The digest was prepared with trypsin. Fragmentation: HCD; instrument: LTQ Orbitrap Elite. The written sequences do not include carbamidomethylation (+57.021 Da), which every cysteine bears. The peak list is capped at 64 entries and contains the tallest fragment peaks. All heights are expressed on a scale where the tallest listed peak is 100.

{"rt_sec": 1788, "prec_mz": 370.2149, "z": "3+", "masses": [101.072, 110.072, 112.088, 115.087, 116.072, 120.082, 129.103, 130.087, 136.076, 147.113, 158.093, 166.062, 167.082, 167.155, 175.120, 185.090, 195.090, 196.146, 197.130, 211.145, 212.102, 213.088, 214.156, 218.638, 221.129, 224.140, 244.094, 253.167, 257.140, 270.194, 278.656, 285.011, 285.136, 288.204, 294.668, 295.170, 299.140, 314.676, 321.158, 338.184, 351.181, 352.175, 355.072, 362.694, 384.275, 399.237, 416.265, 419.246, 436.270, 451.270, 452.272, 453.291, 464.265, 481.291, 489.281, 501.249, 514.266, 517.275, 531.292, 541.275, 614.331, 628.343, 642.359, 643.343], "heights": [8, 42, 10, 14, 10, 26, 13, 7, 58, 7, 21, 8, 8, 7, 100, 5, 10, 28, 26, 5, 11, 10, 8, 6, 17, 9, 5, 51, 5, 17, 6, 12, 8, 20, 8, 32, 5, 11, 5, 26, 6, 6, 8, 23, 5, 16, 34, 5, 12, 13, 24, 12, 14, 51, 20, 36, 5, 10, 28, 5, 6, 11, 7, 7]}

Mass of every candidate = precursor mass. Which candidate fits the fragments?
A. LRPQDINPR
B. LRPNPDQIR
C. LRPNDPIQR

B
b and y ions with a match: 3 for A, 8 for B and 6 for C.

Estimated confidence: 0.99
Fragment assignments:
101.072,Imm-Q
112.088,Imm-R-NH3
158.093,y1-NH3
175.120,y1
212.102,internal PN
213.088,internal PD
244.094,internal DQ
253.167,b2-NH3
270.194,b2
288.204,y2
314.676,y5++
338.184,b6-H2O++
362.694,y6-H2O++
399.237,y3-NH3
416.265,y3
464.265,b4-NH3
481.291,b4
514.266,y4-NH3
531.292,y4
628.343,y5